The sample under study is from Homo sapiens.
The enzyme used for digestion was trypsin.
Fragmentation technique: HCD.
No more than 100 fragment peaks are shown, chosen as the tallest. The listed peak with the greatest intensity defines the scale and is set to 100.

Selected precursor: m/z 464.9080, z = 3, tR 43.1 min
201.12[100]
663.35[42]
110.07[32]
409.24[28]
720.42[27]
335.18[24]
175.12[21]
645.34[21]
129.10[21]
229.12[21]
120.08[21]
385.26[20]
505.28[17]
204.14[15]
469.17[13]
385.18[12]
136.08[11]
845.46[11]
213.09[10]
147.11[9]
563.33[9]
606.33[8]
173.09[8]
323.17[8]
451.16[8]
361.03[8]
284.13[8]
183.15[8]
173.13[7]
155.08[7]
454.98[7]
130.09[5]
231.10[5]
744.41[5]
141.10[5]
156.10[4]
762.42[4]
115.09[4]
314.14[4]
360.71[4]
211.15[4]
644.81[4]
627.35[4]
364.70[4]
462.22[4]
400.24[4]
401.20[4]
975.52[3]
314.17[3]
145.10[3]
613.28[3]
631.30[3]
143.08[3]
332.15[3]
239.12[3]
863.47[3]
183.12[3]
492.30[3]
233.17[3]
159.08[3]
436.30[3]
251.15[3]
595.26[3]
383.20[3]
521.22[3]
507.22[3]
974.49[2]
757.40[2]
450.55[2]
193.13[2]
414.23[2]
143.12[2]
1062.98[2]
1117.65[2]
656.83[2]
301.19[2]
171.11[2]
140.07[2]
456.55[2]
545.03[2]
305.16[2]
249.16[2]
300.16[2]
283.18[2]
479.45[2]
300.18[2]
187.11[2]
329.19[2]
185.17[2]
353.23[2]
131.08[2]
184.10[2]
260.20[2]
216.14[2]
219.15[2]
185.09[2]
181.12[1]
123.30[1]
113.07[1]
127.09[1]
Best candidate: DIATETVGTGIMGK
Match confidence: very high
Close rivals: none
Mods: none; Formula: C58H101N15O22S; Backbone bonds with an ion: 11 of 13; Protein's organism: Homo sapiens
Annotated peaks: 201.12 = a2; 663.35 = y7; 335.18 = y3; 645.34 = y7-18; 129.10 = y1-18; 229.12 = b2; 505.28 = y5; 204.14 = y2; 845.46 = y9-18; 213.09 = int. TE-18; 147.11 = y1; 606.33 = y6; 173.09 = int. AT; 323.17 = y7-18(2+); 155.08 = int. AT-18; 130.09 = y1-17; 231.10 = int. TE; 744.41 = y8-18; 762.42 = y8; 314.14 = int. TET-18; 401.20 = b4; 145.10 = int. AT-28; 613.28 = b6-18; 631.30 = b6; 332.15 = int. TET; 863.47 = y9; 159.08 = int. GT; 383.20 = b4-18; 143.12 = int. GI-28; 171.11 = int. GI; 300.16 = b3; 187.11 = y2-17; 329.19 = int. GTGI; 131.08 = int. GT-28